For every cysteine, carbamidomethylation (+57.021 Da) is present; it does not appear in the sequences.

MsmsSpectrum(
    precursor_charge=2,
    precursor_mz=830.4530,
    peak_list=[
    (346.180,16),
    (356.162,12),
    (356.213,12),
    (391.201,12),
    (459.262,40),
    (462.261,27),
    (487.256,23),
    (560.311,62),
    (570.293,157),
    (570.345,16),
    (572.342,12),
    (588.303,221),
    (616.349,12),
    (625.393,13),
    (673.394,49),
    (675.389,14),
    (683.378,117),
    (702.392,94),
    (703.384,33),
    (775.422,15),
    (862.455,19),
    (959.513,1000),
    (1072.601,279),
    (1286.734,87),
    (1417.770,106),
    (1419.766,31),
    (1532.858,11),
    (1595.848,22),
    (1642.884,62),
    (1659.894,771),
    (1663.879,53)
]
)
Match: ELMK[+86.0368]LPSDVVTSVR
Confidence: 90%
Modified residues: hydroxyisobutyrylation on K4 | Molecular formula: C72H126N18O24S | Calculated mass: 1658.8913 Da | Mass error: +0.1 ppm | Cleavages seen: 7 of 13 | Taxon: Mus musculus | Order not fixed by the main ion series: E1-L2, D8-V10, T11-R14
What each peak is: 959.513 = y9, 1659.894 = p, 1072.601 = y10, 588.303 = b4, 570.293 = b4-H2O, 683.378 = b5-H2O, 1417.770 = y12, 1286.734 = y11, 560.311 = a4, 459.262 = LMK[+86.0368] internal, 462.261 = y4, 862.455 = y8, 346.180 = a3, 775.422 = y7, 356.162 = b3-H2O, 572.342 = LMK[+86.0368]L internal

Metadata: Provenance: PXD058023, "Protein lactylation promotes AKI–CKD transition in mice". The sample was taken from Mus musculus. Sample conditions: material: kidney. Peptides were generated by digestion with trypsin. The peptides were measured on timsTOF Pro. The peak lists were processed by MaxQuant, which moves fragments of known charge to their 1+ m/z.